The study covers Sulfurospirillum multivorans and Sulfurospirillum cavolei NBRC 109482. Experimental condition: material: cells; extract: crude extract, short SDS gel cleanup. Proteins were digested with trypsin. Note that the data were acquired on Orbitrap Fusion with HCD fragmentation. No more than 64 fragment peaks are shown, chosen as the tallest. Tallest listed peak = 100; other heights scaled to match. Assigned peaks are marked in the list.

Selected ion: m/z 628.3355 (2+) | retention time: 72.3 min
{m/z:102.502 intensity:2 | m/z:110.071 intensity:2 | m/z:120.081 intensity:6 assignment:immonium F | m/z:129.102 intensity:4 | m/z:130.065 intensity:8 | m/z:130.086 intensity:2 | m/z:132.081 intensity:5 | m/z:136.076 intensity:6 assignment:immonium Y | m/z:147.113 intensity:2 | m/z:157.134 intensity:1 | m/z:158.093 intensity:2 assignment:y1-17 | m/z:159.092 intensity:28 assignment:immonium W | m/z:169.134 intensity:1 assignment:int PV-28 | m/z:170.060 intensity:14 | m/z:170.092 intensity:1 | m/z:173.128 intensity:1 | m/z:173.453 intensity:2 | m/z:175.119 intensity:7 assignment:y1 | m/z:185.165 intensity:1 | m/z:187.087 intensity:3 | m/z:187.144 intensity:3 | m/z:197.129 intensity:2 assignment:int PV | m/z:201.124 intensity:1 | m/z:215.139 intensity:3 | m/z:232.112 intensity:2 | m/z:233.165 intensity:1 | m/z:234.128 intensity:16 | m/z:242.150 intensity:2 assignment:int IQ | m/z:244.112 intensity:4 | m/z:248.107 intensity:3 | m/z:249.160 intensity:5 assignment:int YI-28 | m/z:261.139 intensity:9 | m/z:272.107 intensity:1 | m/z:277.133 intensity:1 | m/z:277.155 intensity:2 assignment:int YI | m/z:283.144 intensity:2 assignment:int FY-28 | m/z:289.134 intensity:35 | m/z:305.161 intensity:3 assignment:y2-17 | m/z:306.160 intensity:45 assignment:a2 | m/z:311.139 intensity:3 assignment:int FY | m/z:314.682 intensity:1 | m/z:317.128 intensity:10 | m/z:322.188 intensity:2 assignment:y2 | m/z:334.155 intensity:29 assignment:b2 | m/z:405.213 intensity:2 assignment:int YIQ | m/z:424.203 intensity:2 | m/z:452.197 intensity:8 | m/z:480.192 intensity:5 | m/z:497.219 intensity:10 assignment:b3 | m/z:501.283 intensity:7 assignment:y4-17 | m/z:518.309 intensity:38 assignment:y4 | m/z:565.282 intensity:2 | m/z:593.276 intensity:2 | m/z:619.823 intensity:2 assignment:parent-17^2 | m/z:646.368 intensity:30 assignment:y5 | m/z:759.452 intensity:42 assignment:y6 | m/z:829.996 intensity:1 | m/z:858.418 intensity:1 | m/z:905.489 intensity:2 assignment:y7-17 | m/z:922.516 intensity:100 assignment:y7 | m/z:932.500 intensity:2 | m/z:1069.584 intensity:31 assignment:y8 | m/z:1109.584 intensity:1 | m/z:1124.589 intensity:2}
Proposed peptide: WFYIQPVFR
P(correct): 99%
PTMs: none
Formula: C65H86N14O12
Calculated monoisotopic mass: 1254.6550 Da
Intensity explained: 71%
Bond coverage: 7 of 8
Protein: ATP phosphoribosyltransferase regulatory subunit (SMUL_2664, A0AA86E0M3)
Organism: Sulfurospirillum multivorans
Precursor neutral mass: 1254.656 Da
Order not shown by the fragments: P6-V7